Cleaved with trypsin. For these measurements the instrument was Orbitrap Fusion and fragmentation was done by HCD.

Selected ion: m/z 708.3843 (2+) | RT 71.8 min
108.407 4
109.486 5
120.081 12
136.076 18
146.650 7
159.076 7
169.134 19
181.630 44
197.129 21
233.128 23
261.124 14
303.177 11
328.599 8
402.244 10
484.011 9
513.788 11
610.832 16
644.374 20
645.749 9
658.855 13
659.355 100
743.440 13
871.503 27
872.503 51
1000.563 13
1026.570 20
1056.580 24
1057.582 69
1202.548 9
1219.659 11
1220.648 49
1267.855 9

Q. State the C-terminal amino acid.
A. Arginine, symbol R.

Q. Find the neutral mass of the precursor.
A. With 1.00728 as the proton mass, (m/z − 1.00728) × 2 = 1414.754 Da.

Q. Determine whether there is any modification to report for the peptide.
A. No.

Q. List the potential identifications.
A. VPYGQGAVELVAGR
Confidence in the match: high

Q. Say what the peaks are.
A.
136.08  imm Y
169.13  a2
197.13  b2
303.18  y3
402.24  y4
644.37  y6
658.86  y13²⁺
743.44  y7
871.50  y9
1056.58  y11

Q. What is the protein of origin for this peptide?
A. Protein TEEBE (TEB, O22940), residues 254 to 267; number of other genes with the same peptide: 3.